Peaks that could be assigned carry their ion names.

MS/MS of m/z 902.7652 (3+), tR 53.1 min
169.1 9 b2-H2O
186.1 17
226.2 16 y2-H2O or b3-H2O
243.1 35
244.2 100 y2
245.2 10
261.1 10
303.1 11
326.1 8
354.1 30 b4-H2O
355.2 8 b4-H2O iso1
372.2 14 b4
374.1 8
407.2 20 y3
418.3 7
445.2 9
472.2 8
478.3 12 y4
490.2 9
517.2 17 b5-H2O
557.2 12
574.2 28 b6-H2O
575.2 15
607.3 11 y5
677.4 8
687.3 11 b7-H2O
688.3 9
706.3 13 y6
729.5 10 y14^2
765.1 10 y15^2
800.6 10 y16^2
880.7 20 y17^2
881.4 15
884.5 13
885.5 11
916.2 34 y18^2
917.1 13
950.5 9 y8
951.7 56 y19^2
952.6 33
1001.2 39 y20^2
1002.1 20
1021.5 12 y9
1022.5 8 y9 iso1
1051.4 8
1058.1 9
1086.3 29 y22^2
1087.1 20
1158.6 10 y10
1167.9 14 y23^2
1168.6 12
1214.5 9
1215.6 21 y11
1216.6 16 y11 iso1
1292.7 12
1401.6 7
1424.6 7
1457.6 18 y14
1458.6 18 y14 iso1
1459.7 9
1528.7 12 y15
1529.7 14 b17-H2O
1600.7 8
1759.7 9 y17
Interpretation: EGGQYGLVAAC[Carbamidomethyl]AAGGQGHAMIVEAYPK via the M+1 peak (85%); alternatively EGGQYGLVAAC[Carbamidomethyl]AAGGQ[Deamidated]GHAMIVEAYPK (5%)
Modified residues: carbamidomethylation on C11
Calculated monoisotopic mass: 2704.2738 Da
Source protein: Trifunctional enzyme subunit beta, mitochondrial (HADHB, P55084)
Protein positions: 448-474
Organism: Homo sapiens

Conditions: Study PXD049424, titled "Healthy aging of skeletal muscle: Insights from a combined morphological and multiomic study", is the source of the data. Species: Homo sapiens. Sample details: material: skeletal muscle biopsy; clinical group: healthy (no neuromuscular disorder); extract: whole tissue protein lysate, tryptic digest. The enzyme used for digestion was trypsin. These are HCD spectra acquired on Orbitrap Fusion Lumos. MS2 resolution: low (0.5 m/z tolerance).